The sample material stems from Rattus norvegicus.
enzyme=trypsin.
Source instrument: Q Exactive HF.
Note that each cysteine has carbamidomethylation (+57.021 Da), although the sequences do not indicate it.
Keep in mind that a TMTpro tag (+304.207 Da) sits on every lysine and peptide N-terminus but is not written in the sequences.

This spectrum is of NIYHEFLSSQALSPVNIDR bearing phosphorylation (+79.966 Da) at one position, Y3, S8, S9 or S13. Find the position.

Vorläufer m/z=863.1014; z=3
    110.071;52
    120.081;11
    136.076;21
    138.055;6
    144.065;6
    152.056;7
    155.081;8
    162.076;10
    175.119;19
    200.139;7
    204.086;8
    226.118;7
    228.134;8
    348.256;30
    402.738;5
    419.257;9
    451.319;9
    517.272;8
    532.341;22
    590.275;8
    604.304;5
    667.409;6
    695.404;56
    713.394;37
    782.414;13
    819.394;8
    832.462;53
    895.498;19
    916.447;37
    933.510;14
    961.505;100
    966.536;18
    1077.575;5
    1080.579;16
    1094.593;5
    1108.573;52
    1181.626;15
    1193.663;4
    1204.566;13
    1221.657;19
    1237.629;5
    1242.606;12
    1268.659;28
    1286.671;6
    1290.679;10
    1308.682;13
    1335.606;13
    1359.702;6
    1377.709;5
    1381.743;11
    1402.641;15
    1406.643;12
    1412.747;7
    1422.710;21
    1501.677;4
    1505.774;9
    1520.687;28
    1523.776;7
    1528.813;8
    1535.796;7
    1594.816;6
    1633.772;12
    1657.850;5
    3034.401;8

It is S13, and not S9, that fits b10 at 1523.776 and b11 at 1594.816. S13, not S8, is consistent with b8 at 1308.682, b10 at 1523.776 and b11 at 1594.816. When tested against b3 at 695.404, b4 at 832.462 and b5 at 961.505, the placement at S13 holds and the placement at Y3 does not. Answer: S13 (NIYHEFLSSQALS(+79.97)PVNIDR).

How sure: high
Annotation: {"y1": 175.12, "y4": 517.27, "y6": 713.39, "b1": 419.26, "b2": 532.34, "b3": 695.40, "b4": 832.46, "b5": 961.51, "b6": 1108.57, "b7": 1221.66, "b8": 1308.68, "b10": 1523.78, "b11": 1594.82, "y7-H3PO4": 782.41, "y8-H3PO4": 895.50, "y9-H3PO4": 966.54, "y10-H3PO4": 1094.59, "y11-H3PO4": 1181.63, "y12-H3PO4": 1268.66, "y13-H3PO4": 1381.74, "y14-H3PO4": 1528.81, "y15-H3PO4": 1657.85, "b8-H2O": 1290.68, "b9-H2O": 1377.71, "b10-H2O": 1505.77, "a3": 667.41, "a5": 933.51, "a6": 1080.58, "a7": 1193.66, "int NI-CO": 200.14, "int NI": 228.13, "immonium H": 110.07, "immonium F": 120.08, "immonium Y": 136.08}